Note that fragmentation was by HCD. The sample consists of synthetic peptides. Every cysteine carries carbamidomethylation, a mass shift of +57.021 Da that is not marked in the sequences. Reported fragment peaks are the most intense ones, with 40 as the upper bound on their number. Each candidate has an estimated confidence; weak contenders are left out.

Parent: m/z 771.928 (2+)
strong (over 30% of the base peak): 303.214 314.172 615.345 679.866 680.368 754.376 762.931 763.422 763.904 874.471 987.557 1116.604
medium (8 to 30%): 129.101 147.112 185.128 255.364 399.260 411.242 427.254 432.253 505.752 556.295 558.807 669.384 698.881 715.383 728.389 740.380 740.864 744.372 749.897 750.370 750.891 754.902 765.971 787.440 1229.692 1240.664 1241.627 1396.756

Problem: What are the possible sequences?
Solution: {"LAEIELSNQLERK": "firm"}

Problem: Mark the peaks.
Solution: y1-H2O = 129.101, y1 = 147.112, b2 = 185.128, y2 = 303.214, b3 = 314.172, a4 = 399.260, b4 = 427.254, y3 = 432.253, b5 = 556.295, y9^2 = 558.807, y10^2 = 615.345, b6 = 669.384, y11^2 = 679.866, y11^2 isotope = 680.368, b12^2 = 698.881, y12^2 = 715.383, prec-H2O^2 = 762.931, prec-NH3^2 = 763.422, y6 = 787.440, y7 = 874.471, y8 = 987.557, y9 = 1116.604, y10 = 1229.692, b12 = 1396.756

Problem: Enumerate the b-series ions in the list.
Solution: b2, b3, b4, b5, b6 and b12.

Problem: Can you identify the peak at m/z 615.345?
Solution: That's y10^2 at m/z 615.345, in other words the last 10 residues (IELSNQLERK), charge 2+.